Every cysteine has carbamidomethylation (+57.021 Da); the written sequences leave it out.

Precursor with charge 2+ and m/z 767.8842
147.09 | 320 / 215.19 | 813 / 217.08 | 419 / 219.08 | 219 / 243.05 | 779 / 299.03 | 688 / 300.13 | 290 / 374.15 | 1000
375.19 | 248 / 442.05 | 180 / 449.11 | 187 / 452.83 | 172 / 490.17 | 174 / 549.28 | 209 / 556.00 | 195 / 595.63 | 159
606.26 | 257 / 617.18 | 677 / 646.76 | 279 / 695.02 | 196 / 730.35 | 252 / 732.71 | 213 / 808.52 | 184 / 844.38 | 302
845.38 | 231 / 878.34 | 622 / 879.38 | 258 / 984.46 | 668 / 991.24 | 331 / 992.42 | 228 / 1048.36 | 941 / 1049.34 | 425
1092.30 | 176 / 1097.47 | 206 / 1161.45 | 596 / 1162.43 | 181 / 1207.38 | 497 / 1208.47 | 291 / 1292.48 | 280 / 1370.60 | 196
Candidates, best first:
1) EIMLGM(+15.99)NINEVQK - 99%
Formula: C64H111N17O22S2
Monoisotopic mass: 1533.7531 Da
Intensity explained: 51%
Bonds covered: 7 of 12
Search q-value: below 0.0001
Neutral mass: 1533.754 Da
Ion assignments: 147.09 (y1); 215.19 (a2); 243.05 (b2); 374.15 (y3 or b3); 617.18 (y5); 646.76 (y11++); 730.35 (y6); 844.38 (y7); 991.24 (y8); 992.42 (y8 13C); 1048.36 (y9); 1049.34 (y9 13C); 1161.45 (y10 or b10); 1292.48 (y11); 1370.60 (b12-H2O)

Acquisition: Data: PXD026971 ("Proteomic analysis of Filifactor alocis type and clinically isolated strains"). Species of origin: Filifactor alocis. Experimental condition: material: cells; medium: fastidious anaerobe agar; time: 3 days; extract: tryptic digest (PreOmics iST). Enzymatic digestion was performed using trypsin. The spectra come from Orbitrap Fusion, and fragmentation was by HCD. Low-resolution MS/MS; allow 0.5 m/z on fragment masses.